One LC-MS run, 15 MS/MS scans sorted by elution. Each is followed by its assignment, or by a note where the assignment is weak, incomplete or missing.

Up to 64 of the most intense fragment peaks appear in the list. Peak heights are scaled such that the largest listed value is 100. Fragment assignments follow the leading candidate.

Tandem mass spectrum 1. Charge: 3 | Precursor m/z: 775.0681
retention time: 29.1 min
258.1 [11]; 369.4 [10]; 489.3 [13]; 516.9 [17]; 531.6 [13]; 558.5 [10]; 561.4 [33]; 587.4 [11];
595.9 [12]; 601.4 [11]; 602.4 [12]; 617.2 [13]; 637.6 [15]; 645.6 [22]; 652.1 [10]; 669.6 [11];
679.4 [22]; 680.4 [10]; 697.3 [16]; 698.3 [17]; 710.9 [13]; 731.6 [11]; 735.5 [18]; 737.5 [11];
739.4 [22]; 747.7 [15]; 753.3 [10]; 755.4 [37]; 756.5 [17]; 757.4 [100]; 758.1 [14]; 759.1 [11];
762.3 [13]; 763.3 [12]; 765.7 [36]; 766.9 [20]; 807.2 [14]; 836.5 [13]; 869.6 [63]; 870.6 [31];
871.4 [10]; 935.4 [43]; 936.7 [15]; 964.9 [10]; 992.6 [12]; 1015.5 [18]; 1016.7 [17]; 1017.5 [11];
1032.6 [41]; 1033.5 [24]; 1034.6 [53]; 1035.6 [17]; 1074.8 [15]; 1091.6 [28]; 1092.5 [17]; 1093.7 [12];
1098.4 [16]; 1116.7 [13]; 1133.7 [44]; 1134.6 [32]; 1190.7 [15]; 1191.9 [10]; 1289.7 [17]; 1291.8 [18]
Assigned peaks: -
ID: unknown
Neutral mass: 2322.182 Da

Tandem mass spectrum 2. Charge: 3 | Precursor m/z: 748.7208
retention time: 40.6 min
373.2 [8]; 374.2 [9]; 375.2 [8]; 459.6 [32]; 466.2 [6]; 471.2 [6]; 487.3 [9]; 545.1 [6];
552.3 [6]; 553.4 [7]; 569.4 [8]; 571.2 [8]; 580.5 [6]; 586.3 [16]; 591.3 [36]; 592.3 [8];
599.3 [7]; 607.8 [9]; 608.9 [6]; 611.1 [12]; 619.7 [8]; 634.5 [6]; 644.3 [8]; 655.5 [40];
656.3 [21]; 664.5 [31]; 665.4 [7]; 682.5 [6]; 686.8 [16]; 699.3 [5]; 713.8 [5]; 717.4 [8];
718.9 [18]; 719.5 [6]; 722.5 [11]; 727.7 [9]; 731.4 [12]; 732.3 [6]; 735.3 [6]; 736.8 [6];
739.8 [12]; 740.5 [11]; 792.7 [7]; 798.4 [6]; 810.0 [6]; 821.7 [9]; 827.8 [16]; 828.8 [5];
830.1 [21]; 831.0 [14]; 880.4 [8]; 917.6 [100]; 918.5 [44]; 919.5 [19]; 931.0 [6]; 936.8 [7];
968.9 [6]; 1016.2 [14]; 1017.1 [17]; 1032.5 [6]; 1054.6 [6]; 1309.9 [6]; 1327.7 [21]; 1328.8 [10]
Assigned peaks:
459.6: y8(2+)
591.3: y5
592.3: y5 isotope
607.8: b12(2+)
655.5: b13-H2O(2+)
664.5: b13(2+)
686.8: y19(3+)
719.5: y6
727.7: y14(2+)
827.8: b16(2+)
917.6: y8
918.5: y8 isotope
1327.7: b13
1328.8: b13 isotope
ID: ADPSTYRPAPGTIPTQPGVYR - 0.50
Neutral mass: 2243.141 Da

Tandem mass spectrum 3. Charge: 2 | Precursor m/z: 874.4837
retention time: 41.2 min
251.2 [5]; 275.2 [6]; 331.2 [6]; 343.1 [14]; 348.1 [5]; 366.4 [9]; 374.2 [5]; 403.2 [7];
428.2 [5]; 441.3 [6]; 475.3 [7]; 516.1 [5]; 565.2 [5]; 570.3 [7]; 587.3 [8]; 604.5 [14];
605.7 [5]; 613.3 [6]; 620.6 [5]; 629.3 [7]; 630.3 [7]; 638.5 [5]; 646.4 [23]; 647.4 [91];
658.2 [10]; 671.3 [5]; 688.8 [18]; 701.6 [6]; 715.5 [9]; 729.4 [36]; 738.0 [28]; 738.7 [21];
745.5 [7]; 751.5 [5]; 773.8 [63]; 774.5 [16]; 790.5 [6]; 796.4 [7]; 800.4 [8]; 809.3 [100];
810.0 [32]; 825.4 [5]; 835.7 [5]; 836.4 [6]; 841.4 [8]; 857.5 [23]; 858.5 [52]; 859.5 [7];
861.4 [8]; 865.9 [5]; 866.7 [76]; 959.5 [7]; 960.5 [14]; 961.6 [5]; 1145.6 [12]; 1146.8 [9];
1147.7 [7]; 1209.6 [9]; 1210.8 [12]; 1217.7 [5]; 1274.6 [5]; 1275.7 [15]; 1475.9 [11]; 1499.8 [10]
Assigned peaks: -
ID: no confident match
Neutral mass: 1746.953 Da

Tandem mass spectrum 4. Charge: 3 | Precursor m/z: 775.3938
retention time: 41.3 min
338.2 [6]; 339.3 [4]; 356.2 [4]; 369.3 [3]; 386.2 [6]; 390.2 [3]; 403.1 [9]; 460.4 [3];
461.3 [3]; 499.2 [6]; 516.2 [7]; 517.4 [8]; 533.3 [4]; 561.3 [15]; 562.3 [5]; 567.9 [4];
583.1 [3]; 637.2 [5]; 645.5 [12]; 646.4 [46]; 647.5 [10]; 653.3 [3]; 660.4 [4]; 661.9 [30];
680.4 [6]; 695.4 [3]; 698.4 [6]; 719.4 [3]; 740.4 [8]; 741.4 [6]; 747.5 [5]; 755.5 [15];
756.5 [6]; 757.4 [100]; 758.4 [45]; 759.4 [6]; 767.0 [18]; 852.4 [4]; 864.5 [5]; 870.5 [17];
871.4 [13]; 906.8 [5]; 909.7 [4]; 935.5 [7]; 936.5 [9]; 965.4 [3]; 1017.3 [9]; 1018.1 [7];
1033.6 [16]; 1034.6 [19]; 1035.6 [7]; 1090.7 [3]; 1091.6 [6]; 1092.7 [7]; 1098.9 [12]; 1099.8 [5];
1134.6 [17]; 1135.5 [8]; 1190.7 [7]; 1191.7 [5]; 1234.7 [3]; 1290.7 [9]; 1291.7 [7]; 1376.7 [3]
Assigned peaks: -
ID: unknown
Neutral mass: 2323.160 Da

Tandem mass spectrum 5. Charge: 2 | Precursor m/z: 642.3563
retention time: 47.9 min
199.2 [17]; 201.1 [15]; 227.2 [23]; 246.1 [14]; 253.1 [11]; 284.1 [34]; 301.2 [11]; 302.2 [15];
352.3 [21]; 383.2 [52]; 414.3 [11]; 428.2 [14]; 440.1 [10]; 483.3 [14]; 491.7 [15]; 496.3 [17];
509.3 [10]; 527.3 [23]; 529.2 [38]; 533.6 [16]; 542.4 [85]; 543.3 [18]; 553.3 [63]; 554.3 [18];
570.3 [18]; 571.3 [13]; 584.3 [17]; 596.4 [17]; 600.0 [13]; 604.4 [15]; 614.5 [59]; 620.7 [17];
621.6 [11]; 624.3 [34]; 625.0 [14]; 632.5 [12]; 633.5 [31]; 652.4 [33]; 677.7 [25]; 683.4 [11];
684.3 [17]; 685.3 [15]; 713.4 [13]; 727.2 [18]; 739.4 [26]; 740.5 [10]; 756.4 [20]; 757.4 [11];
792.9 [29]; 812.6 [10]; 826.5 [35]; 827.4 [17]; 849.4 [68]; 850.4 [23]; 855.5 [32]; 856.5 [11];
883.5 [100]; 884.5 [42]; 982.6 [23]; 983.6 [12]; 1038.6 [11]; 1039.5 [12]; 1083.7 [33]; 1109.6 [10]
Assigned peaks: -
ID: no confident match
Neutral mass: 1282.698 Da

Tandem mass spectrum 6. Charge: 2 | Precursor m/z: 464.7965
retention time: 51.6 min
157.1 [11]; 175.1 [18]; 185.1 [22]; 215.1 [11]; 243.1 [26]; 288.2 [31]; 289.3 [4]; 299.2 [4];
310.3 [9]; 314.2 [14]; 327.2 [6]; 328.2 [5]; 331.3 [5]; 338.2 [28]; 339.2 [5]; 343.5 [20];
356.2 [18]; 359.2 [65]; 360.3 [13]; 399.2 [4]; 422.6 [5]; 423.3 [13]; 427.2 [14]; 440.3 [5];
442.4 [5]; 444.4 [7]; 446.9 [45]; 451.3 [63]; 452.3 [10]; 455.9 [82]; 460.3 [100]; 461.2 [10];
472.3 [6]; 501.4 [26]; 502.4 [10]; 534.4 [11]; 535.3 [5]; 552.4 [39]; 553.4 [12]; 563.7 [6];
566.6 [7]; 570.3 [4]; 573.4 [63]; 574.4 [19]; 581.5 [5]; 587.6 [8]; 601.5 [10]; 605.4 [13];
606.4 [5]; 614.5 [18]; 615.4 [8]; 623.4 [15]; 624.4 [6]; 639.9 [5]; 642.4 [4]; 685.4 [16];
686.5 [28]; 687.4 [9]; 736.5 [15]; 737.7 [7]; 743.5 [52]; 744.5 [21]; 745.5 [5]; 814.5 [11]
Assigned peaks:
157.1: y1-H2O
175.1: y1
215.1: a2
243.1: b2
288.2: y2
338.2: b3-H2O
356.2: b3
359.2: y3
360.3: y3 isotope
442.4: y4-H2O
451.3: b4-H2O
452.3: b4-H2O isotope
455.9: parent-H2O(2+)
460.3: y4
461.2: y4 isotope
552.4: b5-H2O
553.4: b5-H2O isotope
570.3: b5
573.4: y5
574.4: y5 isotope
623.4: b6-H2O
686.5: y6
687.4: y6 isotope
736.5: b7-H2O
737.7: b7-H2O isotope
ID: ELILTALR - 0.95
Chemical formula: C42H77N11O12
Monoisotopic mass: 927.5753 Da
Precursor error: +3.4 ppm
Bonds covered: 6 of 7
Neutral mass: 927.578 Da
Order taken from the database: E1-L2

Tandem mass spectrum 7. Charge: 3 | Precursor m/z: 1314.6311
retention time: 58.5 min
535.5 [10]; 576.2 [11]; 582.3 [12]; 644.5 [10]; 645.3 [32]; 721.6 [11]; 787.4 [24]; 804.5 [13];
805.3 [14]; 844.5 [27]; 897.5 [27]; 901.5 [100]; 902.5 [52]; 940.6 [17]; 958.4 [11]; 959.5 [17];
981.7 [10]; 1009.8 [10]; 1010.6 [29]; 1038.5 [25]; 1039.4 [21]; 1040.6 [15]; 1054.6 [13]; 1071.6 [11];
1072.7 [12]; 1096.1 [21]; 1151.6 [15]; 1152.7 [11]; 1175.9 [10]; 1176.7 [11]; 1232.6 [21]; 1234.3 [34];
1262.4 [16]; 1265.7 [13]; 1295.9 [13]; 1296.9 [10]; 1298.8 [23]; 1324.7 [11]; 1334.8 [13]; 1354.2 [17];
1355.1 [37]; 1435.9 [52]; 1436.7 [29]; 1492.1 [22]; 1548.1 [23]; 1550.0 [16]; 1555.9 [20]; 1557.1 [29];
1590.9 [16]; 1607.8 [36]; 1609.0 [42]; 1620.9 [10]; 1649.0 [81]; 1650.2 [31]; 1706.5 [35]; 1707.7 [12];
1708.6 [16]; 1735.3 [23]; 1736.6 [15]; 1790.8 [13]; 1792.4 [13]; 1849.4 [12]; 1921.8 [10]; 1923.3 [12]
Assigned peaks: -
ID: no peptide assigned
Neutral mass: 3940.871 Da

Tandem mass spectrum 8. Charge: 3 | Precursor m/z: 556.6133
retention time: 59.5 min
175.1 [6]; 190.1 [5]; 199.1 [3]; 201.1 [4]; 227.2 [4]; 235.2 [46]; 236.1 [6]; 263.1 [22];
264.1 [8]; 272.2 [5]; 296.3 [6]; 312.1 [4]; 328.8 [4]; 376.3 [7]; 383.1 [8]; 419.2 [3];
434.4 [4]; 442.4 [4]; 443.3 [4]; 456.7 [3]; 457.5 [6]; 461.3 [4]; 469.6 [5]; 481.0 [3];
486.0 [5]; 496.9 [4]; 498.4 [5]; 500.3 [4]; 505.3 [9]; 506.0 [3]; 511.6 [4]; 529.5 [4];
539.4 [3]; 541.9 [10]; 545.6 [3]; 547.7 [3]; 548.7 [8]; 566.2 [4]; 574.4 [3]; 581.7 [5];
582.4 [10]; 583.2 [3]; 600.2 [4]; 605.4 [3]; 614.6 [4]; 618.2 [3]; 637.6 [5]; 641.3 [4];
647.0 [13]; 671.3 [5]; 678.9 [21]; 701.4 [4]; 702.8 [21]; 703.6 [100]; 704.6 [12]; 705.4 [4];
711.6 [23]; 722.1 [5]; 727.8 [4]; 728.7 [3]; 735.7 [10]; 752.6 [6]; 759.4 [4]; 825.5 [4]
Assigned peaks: -
ID: unknown
Neutral mass: 1666.818 Da

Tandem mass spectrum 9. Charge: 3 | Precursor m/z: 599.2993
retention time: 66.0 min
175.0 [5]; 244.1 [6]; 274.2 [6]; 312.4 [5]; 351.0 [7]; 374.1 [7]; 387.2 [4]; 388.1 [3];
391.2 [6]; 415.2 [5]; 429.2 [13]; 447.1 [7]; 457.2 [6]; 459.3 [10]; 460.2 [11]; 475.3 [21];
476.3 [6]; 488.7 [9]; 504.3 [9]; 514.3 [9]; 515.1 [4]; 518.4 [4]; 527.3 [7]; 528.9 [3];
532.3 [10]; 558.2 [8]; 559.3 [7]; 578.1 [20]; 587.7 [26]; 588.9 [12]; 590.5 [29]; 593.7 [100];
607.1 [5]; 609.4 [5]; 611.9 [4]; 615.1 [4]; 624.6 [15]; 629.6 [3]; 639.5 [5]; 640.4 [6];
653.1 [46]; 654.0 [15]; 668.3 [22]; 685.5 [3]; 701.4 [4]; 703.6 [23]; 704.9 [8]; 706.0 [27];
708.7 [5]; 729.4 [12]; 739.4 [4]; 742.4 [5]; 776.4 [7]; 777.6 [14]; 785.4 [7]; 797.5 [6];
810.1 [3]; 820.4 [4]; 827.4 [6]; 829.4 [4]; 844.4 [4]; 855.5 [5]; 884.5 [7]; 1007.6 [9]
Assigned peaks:
175.0: y1
244.1: b2
374.1: b3-NH3
391.2: b3
475.3: b4-NH3 or b9-H2O(2+)
488.7: y7(2+)
532.3: b5-NH3
593.7: parent-H2O(3+)
624.6: y10(2+)
653.1: y11(2+)
703.6: y12(2+)
820.4: b8
829.4: y6
ID: QDFTGGTIFEHFLQR - 0.90
Chemical formula: C82H118N22O24
Monoisotopic mass: 1794.8689 Da
Precursor error: +4.0 ppm
Bonds covered: 7 of 14
Species: Cutibacterium granulosum
Neutral mass: 1794.876 Da
Order taken from the database: Q1-D2, G6-I8, E10-Q14

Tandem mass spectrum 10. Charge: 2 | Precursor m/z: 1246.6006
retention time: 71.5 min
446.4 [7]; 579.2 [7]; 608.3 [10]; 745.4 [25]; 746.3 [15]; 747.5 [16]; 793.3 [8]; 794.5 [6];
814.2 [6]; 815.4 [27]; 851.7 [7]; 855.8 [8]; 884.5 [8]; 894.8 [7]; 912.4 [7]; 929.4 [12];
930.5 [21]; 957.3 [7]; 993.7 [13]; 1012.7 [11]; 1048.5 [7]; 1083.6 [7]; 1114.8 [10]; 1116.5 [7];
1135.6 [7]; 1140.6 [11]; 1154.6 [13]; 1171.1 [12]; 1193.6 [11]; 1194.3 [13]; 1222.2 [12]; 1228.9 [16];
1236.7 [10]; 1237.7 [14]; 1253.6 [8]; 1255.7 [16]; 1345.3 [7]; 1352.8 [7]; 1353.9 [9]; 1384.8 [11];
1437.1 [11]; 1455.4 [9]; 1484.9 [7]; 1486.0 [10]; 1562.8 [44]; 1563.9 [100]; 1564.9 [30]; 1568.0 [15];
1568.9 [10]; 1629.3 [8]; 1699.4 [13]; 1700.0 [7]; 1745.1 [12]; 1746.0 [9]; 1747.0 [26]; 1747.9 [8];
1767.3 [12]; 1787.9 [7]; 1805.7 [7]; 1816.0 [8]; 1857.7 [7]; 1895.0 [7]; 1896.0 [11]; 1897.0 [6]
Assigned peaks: -
ID: no reliable match
Neutral mass: 2491.187 Da

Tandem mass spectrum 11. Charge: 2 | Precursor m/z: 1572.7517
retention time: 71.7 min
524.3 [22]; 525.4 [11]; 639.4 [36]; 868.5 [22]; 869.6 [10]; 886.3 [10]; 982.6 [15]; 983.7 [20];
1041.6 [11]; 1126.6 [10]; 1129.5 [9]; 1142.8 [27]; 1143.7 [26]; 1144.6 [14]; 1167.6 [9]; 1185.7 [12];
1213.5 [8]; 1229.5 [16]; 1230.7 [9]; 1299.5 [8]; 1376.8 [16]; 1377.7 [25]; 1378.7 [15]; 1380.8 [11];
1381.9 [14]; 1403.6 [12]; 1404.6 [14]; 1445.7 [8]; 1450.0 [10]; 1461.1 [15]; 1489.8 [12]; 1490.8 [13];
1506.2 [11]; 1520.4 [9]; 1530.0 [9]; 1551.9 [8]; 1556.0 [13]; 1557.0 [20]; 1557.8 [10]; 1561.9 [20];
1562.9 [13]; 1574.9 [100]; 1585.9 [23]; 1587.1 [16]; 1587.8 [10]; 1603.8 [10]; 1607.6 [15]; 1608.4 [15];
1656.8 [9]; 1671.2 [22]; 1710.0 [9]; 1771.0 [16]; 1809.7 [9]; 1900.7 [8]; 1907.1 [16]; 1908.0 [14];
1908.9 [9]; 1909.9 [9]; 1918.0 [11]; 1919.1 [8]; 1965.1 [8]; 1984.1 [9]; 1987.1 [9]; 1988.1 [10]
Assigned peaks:
524.3: y4
639.4: y5
868.5: b8
869.6: b8 isotope
982.6: b9
1041.6: y9
1229.5: y11
1230.7: y11 isotope
1376.8: y12
1489.8: y13
1490.8: y13 isotope
ID: ILFGTQAHNC(+57.02)PPTFALFTSGVMDDSYVR - 0.90
Chemical formula: C141H210N36O42S2
Monoisotopic mass: 3143.4845 Da
Precursor error: +1.4 ppm
Bonds covered: 8 of 27
Neutral mass: 3143.489 Da
Order taken from the database: I1-H8, C10-A15, T18-S19, G20-D23, S25-R28

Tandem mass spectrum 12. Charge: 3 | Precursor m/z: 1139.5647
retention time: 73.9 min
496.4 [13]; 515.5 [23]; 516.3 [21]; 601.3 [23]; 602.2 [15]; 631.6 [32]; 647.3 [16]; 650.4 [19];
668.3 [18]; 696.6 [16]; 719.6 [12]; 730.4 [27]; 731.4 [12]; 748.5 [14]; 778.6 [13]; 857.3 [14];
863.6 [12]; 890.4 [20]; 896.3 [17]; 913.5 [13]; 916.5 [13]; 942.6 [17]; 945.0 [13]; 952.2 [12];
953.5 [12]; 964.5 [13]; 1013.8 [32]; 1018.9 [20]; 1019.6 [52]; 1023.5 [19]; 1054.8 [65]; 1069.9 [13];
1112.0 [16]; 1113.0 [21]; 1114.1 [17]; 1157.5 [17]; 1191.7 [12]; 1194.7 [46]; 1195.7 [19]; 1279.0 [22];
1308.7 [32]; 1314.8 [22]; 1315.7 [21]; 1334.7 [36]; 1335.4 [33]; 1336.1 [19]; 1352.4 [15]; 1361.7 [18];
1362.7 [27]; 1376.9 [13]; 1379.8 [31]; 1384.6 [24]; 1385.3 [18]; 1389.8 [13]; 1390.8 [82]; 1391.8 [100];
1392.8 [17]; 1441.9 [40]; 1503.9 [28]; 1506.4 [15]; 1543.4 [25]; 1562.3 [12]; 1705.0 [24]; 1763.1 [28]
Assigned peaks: -
ID: no reliable match
Neutral mass: 3415.672 Da

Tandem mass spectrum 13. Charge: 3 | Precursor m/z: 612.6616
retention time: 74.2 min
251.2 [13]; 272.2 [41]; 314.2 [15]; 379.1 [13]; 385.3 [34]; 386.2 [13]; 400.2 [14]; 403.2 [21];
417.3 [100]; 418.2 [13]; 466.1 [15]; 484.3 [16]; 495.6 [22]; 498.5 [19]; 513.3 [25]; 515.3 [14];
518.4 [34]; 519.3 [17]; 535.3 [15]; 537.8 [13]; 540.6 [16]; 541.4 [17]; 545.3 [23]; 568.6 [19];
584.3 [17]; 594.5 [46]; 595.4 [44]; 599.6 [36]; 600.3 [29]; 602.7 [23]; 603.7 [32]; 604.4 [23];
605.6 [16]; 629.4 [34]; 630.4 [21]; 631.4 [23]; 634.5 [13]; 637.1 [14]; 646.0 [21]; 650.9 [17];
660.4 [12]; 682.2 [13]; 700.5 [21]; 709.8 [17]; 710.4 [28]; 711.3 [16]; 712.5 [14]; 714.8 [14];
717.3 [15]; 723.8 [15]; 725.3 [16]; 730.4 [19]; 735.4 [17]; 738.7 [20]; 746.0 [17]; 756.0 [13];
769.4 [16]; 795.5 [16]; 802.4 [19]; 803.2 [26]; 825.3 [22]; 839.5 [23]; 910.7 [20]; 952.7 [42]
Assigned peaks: -
ID: not identified
Neutral mass: 1834.963 Da

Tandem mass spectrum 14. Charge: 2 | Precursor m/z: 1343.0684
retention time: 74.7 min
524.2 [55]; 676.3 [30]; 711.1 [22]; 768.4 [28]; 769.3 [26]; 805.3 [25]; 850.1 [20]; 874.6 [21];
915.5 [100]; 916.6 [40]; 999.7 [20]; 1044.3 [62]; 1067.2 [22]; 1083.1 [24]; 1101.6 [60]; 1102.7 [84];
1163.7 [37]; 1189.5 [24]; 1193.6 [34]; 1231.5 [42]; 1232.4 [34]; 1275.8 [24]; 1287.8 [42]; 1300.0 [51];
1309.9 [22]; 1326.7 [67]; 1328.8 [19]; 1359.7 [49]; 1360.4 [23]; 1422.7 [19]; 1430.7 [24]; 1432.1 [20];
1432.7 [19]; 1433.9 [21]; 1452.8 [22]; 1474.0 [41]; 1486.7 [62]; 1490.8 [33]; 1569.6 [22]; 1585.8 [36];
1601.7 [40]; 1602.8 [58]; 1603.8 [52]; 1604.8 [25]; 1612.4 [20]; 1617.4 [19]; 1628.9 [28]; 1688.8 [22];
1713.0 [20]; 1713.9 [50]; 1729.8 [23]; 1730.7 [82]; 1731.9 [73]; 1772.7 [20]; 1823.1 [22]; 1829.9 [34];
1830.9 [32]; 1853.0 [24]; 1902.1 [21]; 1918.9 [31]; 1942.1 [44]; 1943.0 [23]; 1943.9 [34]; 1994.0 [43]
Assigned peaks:
524.2: y3
676.3: b6-H2O
768.4: y5
915.5: y6
916.6: y6 isotope
1101.6: y7
1486.7: y10
1601.7: y11
1729.8: y12
ID: EQGYESYVQDQQEWFEDYWR - 0.90
Chemical formula: C122H157N29O41
Monoisotopic mass: 2684.1092 Da
Precursor error: +4.9 ppm
Bonds covered: 7 of 19
Neutral mass: 2684.122 Da
Order taken from the database: E1-V8, Q11-E13, E16-D17, Y18-R20

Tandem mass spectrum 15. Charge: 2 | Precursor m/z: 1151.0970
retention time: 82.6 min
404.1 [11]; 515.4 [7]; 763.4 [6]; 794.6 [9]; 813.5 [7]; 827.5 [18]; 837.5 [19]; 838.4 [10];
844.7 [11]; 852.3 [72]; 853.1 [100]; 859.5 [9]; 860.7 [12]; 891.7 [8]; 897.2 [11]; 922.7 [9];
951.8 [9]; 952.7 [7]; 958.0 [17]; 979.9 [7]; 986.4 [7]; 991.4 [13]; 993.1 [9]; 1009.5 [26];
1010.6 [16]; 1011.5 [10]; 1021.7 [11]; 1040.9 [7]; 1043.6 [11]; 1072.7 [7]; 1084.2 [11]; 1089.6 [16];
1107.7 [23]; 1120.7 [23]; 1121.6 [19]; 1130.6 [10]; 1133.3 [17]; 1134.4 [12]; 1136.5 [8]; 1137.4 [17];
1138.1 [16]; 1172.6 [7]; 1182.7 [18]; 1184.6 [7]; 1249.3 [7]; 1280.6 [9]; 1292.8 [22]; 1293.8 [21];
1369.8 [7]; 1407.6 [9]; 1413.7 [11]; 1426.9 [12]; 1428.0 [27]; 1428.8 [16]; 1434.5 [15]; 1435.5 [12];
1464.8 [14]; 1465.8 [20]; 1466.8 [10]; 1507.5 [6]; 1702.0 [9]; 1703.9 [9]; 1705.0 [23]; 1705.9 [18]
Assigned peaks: -
ID: no confident match
Neutral mass: 2300.179 Da

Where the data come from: The sample analysed here came from Cutibacterium granulosum DSM 20700. The sample was digested using trypsin. For these measurements the instrument was Orbitrap Fusion Lumos and fragmentation was done by CID. Fragment masses are of low resolution, good to about 0.5 m/z.